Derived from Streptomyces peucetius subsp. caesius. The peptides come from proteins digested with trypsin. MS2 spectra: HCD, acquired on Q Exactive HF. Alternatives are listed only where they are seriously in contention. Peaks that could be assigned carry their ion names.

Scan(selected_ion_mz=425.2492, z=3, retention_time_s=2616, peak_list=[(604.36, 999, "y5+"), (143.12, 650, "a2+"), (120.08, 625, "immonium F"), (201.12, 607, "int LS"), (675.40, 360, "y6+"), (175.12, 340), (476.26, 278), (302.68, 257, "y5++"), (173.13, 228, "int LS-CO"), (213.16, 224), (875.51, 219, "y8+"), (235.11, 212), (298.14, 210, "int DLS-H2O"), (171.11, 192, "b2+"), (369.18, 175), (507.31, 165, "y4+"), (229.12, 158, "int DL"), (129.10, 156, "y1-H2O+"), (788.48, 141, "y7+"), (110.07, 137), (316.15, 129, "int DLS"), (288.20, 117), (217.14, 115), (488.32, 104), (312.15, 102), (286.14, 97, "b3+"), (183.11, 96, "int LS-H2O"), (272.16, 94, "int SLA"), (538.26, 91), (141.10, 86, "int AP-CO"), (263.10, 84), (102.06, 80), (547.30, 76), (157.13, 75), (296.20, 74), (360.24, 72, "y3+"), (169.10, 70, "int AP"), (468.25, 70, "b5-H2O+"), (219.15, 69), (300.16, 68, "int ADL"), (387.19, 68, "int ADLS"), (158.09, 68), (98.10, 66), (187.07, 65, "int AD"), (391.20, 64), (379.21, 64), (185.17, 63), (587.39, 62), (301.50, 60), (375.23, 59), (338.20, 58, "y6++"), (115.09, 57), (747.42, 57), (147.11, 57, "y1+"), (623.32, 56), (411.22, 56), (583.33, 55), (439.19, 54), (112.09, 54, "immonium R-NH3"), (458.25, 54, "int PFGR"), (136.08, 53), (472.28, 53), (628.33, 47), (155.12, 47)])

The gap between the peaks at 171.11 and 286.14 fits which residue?
The step is 115.03; aspartate (D) has residue mass 115.03 and matches it.

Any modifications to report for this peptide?
None to report.

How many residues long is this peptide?
Length: 12 residues.

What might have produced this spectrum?
VADLSLAPFGRK
Chance of being right: 99%

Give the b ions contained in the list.
b2 and b3.